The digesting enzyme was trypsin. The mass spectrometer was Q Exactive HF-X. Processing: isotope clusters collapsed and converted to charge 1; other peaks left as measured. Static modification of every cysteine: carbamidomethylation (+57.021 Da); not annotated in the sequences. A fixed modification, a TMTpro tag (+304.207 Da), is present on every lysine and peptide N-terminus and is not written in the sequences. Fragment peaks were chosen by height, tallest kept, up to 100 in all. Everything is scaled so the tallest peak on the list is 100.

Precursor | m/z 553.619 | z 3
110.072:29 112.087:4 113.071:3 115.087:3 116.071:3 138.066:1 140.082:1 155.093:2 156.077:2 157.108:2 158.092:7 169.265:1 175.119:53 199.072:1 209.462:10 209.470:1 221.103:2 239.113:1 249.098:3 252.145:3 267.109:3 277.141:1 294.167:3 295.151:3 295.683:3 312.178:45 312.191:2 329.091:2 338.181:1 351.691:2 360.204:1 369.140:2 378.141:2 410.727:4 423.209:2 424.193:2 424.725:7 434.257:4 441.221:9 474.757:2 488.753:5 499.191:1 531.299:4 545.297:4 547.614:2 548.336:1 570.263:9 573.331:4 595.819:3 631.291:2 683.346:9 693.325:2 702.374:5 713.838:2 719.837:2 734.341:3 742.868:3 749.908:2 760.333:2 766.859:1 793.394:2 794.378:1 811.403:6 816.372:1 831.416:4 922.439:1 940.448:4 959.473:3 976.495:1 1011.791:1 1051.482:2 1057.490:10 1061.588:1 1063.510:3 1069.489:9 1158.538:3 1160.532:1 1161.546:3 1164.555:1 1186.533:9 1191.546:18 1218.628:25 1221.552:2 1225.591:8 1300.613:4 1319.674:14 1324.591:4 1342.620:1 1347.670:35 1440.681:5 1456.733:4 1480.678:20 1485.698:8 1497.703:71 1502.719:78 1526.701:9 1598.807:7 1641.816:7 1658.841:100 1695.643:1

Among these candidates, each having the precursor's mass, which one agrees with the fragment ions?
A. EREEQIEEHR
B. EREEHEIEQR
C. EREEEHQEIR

Option A.

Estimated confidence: 99%
Peak annotations: precursor (1658.841), y1 (175.119), y2 (312.178), b8 (1347.670), imm H (110.072), b7 (1218.628), a8 (1319.674), y5 (683.346), y3 (441.221), y4 (570.263), y8 (1069.489), y9 (1225.591), b4++ (424.725), y1-NH3 (158.092), y6 (811.403), b5++ (488.753), b3-NH3 (702.374), b1 (434.257), y7 (940.448), b2-NH3 (573.331), imm R-NH3 (112.087), b6++ (545.297), b4-NH3 (831.416), y2-NH3 (295.151), y2-H2O (294.167), b5-NH3 (959.473), b9++ (742.868), b2++ (295.683), y1-H2O (157.108), y6-H2O (793.394), precursor-H2O+++ (547.614), y3-H2O (423.209), y8-H2O (1051.482), b3-NH3++ (351.691), y3-NH3 (424.193), b5 (976.495), y7-H2O (922.439), b3++ (360.204), y6-NH3 (794.378)